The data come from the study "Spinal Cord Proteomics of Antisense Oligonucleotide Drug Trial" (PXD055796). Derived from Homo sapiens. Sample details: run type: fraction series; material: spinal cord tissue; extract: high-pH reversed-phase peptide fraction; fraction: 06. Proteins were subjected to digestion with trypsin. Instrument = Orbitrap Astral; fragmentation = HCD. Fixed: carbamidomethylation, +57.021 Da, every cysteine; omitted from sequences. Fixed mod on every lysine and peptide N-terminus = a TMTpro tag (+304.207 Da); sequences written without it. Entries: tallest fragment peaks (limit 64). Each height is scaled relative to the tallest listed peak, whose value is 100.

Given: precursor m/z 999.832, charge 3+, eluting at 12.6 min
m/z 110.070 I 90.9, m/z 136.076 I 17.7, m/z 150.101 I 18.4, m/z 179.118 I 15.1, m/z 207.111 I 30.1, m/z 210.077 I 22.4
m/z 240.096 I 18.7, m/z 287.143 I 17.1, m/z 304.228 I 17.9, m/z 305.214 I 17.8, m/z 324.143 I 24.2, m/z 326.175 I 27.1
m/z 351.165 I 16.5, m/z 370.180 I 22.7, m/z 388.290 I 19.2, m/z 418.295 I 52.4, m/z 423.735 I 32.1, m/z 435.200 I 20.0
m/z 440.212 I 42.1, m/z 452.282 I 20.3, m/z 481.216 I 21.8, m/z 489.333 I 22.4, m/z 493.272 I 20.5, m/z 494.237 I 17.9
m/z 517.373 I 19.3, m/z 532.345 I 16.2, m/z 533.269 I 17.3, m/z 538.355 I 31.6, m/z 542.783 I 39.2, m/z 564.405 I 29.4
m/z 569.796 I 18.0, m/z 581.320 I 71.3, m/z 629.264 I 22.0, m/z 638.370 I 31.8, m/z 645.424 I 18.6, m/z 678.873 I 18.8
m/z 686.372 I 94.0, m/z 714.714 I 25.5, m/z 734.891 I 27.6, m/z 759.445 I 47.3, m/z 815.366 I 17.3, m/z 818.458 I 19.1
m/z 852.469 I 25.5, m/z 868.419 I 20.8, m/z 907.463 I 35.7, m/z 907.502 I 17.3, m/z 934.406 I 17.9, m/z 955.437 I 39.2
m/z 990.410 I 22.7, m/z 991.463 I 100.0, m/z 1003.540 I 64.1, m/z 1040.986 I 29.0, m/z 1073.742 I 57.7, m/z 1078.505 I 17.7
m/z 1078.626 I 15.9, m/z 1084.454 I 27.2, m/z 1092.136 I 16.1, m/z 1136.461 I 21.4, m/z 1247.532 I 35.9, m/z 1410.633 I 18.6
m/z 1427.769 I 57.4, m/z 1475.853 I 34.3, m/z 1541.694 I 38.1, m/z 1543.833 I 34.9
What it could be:
- FWAHEHWGLDDPADVMTFSK, probability 90%
Monoisotopic mass: 2996.4776 Da; Share of listed intensity explained: 18%; Protein: 4-aminobutyrate aminotransferase, mitochondrial (ABAT, P80404); Location: 338-357; Organism: Homo sapiens; Neutral mass: 2996.474 Da
Fragment annotation: 538.355 y2; 452.282 b1; 638.370 b2; 423.735 b4++; 991.463 b14++; 1040.986 b15++; 110.070 imm. H; 305.214 tag ion